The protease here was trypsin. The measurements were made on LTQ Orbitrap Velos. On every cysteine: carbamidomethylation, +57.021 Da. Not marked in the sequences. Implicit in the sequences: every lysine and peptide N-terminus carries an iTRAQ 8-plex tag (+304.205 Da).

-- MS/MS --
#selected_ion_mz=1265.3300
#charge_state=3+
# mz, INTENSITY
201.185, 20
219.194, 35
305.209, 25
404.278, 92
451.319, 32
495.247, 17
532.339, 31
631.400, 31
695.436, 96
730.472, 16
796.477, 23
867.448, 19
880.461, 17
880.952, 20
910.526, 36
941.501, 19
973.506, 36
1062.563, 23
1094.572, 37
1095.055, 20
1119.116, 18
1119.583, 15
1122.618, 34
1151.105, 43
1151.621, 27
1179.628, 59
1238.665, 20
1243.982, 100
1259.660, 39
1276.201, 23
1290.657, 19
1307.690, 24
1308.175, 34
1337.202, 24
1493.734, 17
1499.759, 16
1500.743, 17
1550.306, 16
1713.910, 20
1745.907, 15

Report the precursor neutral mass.
From (m/z − 1.00728) × 3 we get 3792.968 Da.

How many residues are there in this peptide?
The peptide is 28 residues long.

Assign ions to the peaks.
451.319 [y1]; 695.436 [y3]; 796.477 [y4]; 910.526 [y5]; 1122.618 [y7]; 1179.628 [y8]; 1307.690 [y9]; 404.278 [b1]; 532.339 [b2]; 631.400 [b3]; 730.472 [b4]; 880.461 [b13^2]; 973.506 [b15^2]; 1094.572 [b17^2]; 1151.105 [b18^2]; 1308.175 [b20^2]; 1499.759 [b24^2]; 1290.657 [y9-17]; 1259.660 [prec-17^3]

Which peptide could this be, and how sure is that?
VQVVM[+15.9949]NTEGRPLDADIELWQGPDNTPFK [high]

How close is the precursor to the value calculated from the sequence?
Theoretical m/z 1265.3275; mass error +2.0 ppm.

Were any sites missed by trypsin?
None were missed.

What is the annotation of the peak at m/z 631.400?
The peak at m/z 631.400 is b3: the first 3 residues (VQV), charge 1+.